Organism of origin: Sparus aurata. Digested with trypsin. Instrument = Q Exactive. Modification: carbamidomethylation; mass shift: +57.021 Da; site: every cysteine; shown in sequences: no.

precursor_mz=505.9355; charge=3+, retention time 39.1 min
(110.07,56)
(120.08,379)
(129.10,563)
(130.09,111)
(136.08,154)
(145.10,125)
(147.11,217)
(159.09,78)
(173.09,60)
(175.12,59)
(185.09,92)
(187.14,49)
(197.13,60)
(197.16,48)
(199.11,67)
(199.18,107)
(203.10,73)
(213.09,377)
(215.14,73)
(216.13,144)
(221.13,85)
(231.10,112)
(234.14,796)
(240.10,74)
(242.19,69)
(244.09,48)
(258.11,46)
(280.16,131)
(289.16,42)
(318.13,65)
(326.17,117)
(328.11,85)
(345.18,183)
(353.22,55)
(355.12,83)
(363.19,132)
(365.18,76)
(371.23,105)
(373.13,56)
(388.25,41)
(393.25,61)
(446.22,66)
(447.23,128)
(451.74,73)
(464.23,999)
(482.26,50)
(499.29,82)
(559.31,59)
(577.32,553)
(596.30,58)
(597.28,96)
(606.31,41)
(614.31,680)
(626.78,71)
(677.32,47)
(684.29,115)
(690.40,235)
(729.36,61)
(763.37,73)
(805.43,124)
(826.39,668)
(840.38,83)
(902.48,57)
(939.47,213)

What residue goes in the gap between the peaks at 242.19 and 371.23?
A residue mass of 129.04, that of glutamate (E), matches the observed gap of 129.04.

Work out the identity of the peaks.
{"147.11": "y1", "234.14": "y2", "363.19": "y3", "464.23": "y4", "577.32": "y5", "289.16": "y5²⁺", "690.40": "y6", "805.43": "y7", "902.48": "y8", "451.74": "y8²⁺", "242.19": "b2", "371.23": "b3", "499.29": "b4", "614.31": "b5", "826.39": "b7", "939.47": "b8", "129.10": "y1-H2O", "130.09": "y1-NH3", "216.13": "y2-H2O", "345.18": "y3-H2O", "173.09": "y3-H2O²⁺", "446.22": "y4-H2O", "559.31": "y5-H2O", "353.22": "b3-H2O", "482.26": "b4-NH3", "596.30": "b5-H2O", "597.28": "b5-NH3", "185.09": "int DP-CO", "187.14": "int IT-CO", "197.13": "int IT-H2O", "203.10": "int TE-CO", "213.09": "int DP", "215.14": "int IT", "231.10": "int TE", "240.10": "int EQ-H2O", "244.09": "int QD", "258.11": "int EQ", "318.13": "int TES", "326.17": "int PDL", "328.11": "int DPD", "355.12": "int EQD-H2O", "373.13": "int EQD"}

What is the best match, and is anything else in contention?
KIEQDPDLITESK (confidence 99%)

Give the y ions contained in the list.
y1, y2, y3, y4, y5, y6, y7 and y8.

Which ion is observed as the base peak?
m/z 464.23, ion y4, the last 4 residues (TESK), charge 1+.